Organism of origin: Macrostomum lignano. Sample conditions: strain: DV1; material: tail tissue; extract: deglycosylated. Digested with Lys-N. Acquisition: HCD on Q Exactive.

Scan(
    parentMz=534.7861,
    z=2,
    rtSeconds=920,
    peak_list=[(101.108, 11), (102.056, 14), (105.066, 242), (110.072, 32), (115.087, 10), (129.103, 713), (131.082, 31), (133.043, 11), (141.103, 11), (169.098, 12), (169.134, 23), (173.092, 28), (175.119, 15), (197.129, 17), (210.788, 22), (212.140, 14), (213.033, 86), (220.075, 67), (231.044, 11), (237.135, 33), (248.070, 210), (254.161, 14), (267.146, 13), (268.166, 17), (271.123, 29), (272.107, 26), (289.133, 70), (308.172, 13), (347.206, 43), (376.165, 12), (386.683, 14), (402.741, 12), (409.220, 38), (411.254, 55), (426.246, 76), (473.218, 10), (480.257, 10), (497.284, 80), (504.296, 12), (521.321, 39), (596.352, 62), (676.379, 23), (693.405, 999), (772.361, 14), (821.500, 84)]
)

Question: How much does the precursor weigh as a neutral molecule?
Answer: 1067.558 Da, found by subtracting 1.00728 from the m/z and multiplying the difference by 2.

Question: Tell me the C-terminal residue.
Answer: The residue is glycine (G).

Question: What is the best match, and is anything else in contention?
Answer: SC[Carbamidomethyl]KPVAPRPG (prob. 0.99)

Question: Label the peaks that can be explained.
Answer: 101.108 = Imm-K, 133.043 = Imm-C(cam), 141.103 = int AP-28, 169.098 = int AP, 169.134 = int PV-28, 173.092 = y2, 197.129 = int PV, 220.075 = a2, 248.070 = b2, 254.161 = int PR, 268.166 = int PVA, 289.133 = int C[Carbamidomethyl]K, 347.206 = y7(2+), 376.165 = b3, 402.741 = y8-17(2+), 409.220 = y4-17, 411.254 = y8(2+), 426.246 = y4, 473.218 = b4, 480.257 = y5-17, 497.284 = y5, 521.321 = int PVAPR, 596.352 = y6, 676.379 = y7-17, 693.405 = y7, 821.500 = y8

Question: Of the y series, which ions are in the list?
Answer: y2, y4, y5, y6, y7 and y8.